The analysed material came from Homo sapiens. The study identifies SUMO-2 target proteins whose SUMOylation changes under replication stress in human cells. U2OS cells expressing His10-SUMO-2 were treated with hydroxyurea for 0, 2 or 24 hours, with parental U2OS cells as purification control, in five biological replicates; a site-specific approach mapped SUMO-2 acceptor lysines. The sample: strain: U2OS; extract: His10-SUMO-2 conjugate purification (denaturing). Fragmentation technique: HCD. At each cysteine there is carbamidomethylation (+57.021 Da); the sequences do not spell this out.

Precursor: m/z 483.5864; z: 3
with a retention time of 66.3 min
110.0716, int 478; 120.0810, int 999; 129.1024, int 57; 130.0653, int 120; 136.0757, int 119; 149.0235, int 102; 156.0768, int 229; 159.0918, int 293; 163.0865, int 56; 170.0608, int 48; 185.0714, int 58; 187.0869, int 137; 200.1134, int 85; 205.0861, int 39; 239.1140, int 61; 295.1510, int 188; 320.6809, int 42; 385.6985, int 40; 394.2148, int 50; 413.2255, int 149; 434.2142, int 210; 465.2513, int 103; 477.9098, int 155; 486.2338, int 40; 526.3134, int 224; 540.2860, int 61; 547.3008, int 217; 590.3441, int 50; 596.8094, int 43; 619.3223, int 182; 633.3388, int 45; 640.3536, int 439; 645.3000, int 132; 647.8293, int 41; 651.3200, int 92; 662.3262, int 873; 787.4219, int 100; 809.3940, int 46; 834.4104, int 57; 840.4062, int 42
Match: [+43.0058]-RFSLDFNLRTH (high)
Molecular formula: C64H97N21O18; Matched intensity: 70%; Cleavages seen: 9 of 10; Measured neutral mass: 1447.737 Da
Annotated peaks:
156.0768: y(1)
413.2255: y(3)
526.3134: y(4)
640.3536: y(5)
320.6809: y(5)(2+)
787.4219: y(6)
394.2148: y(6)(2+)
200.1134: b(1)
434.2142: b(3)
547.3008: b(4)
662.3262: b(5)
809.3940: b(6)
596.8094: b(9)(2+)
239.1140: y(2)-H2O
385.6985: y(6)-NH3(2+)
645.3000: b(5)-NH3
477.9098: precursor-NH3(3+)
110.0716: imm. H
120.0810: imm. F